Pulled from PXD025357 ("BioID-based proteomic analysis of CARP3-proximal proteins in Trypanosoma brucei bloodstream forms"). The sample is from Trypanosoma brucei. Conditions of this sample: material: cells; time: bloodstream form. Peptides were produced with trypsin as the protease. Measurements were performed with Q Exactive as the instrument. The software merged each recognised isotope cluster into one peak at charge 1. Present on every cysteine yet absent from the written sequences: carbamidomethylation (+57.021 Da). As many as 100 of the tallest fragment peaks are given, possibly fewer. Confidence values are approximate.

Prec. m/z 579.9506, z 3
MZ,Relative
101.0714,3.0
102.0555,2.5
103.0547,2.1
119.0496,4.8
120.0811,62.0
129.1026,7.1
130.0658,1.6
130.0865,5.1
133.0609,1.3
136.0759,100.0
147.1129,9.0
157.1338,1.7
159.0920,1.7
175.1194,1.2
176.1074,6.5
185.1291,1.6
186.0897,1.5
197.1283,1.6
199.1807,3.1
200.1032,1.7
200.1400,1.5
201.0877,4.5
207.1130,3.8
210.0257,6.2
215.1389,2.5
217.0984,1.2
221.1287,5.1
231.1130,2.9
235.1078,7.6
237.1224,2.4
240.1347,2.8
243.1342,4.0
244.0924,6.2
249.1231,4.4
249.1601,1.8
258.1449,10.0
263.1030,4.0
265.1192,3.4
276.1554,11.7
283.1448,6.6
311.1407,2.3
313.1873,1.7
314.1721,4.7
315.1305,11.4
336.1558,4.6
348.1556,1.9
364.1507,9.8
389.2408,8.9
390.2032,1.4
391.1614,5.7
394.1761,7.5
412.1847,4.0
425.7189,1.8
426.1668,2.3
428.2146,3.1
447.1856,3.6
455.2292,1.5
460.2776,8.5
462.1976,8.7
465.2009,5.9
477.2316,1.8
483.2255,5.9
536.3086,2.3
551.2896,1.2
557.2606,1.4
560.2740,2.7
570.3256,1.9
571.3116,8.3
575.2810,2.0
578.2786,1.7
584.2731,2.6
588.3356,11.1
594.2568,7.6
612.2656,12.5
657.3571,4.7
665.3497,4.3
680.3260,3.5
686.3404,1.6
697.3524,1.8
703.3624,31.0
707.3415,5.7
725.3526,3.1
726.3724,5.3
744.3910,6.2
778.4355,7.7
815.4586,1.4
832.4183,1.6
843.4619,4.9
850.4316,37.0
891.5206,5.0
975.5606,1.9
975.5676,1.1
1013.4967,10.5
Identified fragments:
* 101.0714 = imm Q
* 102.0555 = imm E
* 120.0811 = imm F
* 129.1026 = y1-H2O
* 130.0658 = y2-NH3 2+
* 130.0865 = y1-NH3
* 136.0759 = imm Y
* 147.1129 = y1
* 157.1338 = internal AI-CO
* 185.1291 = internal AI
* 200.1032 = internal QA
* 201.0877 = internal AE
* 207.1130 = internal YA-CO
* 215.1389 = internal EI-CO
* 221.1287 = a2
* 231.1130 = b2-H2O
* 235.1078 = internal YA
* 237.1224 = internal TY-CO
* 243.1342 = internal EI
* 244.0924 = internal DQ
* 249.1231 = b2
* 258.1449 = y2-H2O
* 263.1030 = internal FD
* 265.1192 = internal TY
* 276.1554 = y2
* 283.1448 = internal YF-CO
* 311.1407 = internal YF
* 313.1873 = internal QAI
* 314.1721 = internal AEI
* 315.1305 = internal DQA
* 336.1558 = internal TYA
* 364.1507 = internal YAE
* 389.2408 = y3
* 391.1614 = internal FDQ
* 394.1761 = b3-H2O
* 412.1847 = b3
* 425.7189 = y7 2+
* 426.1668 = internal YFD
* 428.2146 = internal DQAI
* 455.2292 = a4
* 460.2776 = y4
* 462.1976 = internal FDQA
* 465.2009 = internal TYAE
* 477.2316 = internal YAEI
* 483.2255 = b4
* 570.3256 = y5-H2O
* 571.3116 = y5-NH3
* 584.2731 = a5
* 588.3356 = y5
* 594.2568 = b5-H2O
* 612.2656 = b5
* 686.3404 = y6-NH3
* 697.3524 = a6
* 703.3624 = y6
* 707.3415 = b6-H2O
* 725.3526 = b6
* 832.4183 = y7-H2O
* 850.4316 = y7
* 1013.4967 = y8
Suggested sequence: FTYAEIYFDQAIEK - 99%
PTMs: none
Molecular formula: C83H116N16O25
Calculated monoisotopic mass: 1736.8298 Da
Explained intensity: 83%
Precursor neutral mass: 1736.830 Da
Order not shown by the fragments: F1-T2